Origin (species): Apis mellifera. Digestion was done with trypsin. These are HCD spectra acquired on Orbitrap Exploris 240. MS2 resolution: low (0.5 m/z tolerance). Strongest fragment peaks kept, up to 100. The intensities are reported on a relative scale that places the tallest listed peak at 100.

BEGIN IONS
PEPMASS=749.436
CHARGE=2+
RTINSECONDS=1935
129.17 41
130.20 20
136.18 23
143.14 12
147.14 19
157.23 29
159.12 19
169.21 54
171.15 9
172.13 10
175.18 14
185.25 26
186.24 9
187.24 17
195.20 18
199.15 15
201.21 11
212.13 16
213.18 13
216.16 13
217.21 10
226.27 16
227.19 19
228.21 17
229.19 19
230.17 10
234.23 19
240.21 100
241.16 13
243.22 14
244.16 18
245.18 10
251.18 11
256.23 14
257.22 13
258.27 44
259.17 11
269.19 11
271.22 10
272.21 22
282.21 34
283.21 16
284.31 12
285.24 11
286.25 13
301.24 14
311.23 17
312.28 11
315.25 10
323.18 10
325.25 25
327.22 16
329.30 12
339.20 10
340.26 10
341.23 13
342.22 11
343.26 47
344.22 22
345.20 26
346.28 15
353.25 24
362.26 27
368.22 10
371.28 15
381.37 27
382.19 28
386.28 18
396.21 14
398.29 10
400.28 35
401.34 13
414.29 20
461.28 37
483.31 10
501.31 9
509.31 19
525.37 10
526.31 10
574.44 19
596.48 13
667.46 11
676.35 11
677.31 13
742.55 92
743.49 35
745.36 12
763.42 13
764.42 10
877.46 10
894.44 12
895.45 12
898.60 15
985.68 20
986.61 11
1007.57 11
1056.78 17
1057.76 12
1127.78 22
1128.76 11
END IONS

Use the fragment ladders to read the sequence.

Neutral mass 1496.857 Da (precursor m/z 749.436, 2+).

y ladder from the C-terminus, baseline water + proton = 19.018:
y1 147.14: +128.12 = K/Q
y2 234.23: +87.09 = S
y3 362.26: +128.03 = K/Q
y4 461.28: +99.02 = V
y5 574.44: +113.16 = L/I
y7 742.55: +168.11 = a gap that fits A + P (order open)
y? 898.60: +156.05 = a gap that fits R, or G + V (order open)
y? 985.68: +87.08 = S
y? 1056.78: +71.10 = A
y? 1127.78: +71.00 = A
MH+ exceeds the last y ion by 370.08, corresponding to a gap, left open

From the N-terminus, the b series, with one proton (1.007) as its origin:
b? 187.24: +186.23 = a gap that fits W, or A + D, or E + G, or S + V (order open)
b? 258.27: +71.03 = A
b? 371.28: +113.01 = L/I

Combined: <gap 186.23>ALAAS<gap 156.05><gap 168.11>LV(K/Q)S(K/Q). These steps give only the mass of each gap. L stands for leucine or isoleucine, which have the same mass.

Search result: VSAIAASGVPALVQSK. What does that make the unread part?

VS weighs 186.100, for the gap of 186.23.
GV weighs 156.090, for the gap of 156.05.
PA weighs 168.090, for the gap of 168.11.
The peptide's calculated mass is 1496.856 Da.

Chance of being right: 99%
Peak assignments:
129.17	y1-18
147.14	y1
159.12	a2
169.21	b2-18
187.24	b2
234.23	y2
240.21	b3-18
258.27	b3
343.26	a4
353.25	b4-18
362.26	y3
371.28	b4
461.28	y4
574.44	y5
742.55	y7
743.49	y7 13C
898.60	y9
985.68	y10
986.61	y10 13C
1056.78	y11
1057.76	y11 13C
1127.78	y12
1128.76	y12 13C